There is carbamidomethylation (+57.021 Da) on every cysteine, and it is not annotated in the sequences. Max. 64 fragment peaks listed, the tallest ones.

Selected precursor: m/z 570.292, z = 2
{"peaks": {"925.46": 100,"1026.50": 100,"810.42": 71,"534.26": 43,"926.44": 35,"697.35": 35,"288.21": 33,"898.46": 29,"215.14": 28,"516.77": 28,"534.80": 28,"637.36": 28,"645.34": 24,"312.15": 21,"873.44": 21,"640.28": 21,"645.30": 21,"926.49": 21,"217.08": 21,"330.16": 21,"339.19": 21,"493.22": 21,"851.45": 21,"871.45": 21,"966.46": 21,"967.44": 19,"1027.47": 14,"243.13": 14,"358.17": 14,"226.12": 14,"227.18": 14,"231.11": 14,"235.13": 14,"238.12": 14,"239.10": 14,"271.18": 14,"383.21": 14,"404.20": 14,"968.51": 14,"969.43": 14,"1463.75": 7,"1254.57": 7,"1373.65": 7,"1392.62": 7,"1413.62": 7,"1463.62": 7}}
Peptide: ITDLYMDLR (confident, 99%)
Calculated monoisotopic mass: 1138.5692 Da | Matched intensity: 41% | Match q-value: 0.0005 | Stretches of unproven order: M6-D7, L8-R9
Peak assignments:
mz,ion
215.14,b2
271.18,y2-NH3
288.21,y2
330.16,b3
534.26,y4
697.35,y5
810.42,y6
925.46,y7
1026.50,y8

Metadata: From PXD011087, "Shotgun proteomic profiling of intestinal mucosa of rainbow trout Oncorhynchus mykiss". The origin of the sample is Oncorhynchus mykiss. Conditions of this sample: material: posterior intestinal mucosa; treatment: mock exposure (sterile tryptic soya broth); time: 3 days post exposure; extract: FASP tryptic digest. Digestion: trypsin. MS/MS acquired on TripleTOF 5600.